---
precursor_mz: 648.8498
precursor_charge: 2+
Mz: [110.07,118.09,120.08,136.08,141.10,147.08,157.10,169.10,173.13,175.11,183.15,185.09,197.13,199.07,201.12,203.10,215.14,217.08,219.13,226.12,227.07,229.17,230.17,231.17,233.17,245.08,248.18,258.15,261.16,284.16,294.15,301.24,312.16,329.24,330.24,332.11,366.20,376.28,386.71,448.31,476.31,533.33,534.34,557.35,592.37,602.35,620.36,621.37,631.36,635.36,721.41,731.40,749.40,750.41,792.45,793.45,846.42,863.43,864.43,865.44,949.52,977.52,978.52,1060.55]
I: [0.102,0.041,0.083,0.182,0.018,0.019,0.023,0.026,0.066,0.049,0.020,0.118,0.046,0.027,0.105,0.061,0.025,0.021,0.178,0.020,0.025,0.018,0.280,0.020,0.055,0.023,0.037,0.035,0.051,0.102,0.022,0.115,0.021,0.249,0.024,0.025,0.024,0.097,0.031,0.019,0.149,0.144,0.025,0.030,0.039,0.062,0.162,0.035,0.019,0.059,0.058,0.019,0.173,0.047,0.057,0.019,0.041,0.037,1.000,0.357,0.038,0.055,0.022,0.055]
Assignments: y(1) at 376.28 | b(1) at 329.24 | b(2) at 476.31 | b(3) at 533.33 | b(5) at 749.40 | b(6) at 864.43 | b(5)-H2O at 731.40 | b(6)-H2O at 846.42 | a(1) at 301.24 | a(2) at 448.31 | a(5) at 721.41 | b(3) iso1 at 534.34 | b(5) iso1 at 750.41 | b(6) iso1 at 865.44
Best hit: (+229.16)-VM(+15.99)GTN(+0.98)DGK(+229.16), 99%
Mods: a TMT 6/10/11-plex tag on the N-terminus, oxidation on M2, deamidation on N5 and a TMT 6/10/11-plex tag on K8 | Chemical formula: C48[13C]8H95N11[15N]2O19S | Intensity explained: 48% | Species: Mus musculus

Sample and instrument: In terms of species, the sample is from Mus musculus. Recorded for this sample: strain: C57BL/6J; material: pancreatic islets. Low-resolution MS/MS; allow 0.5 m/z on fragment masses.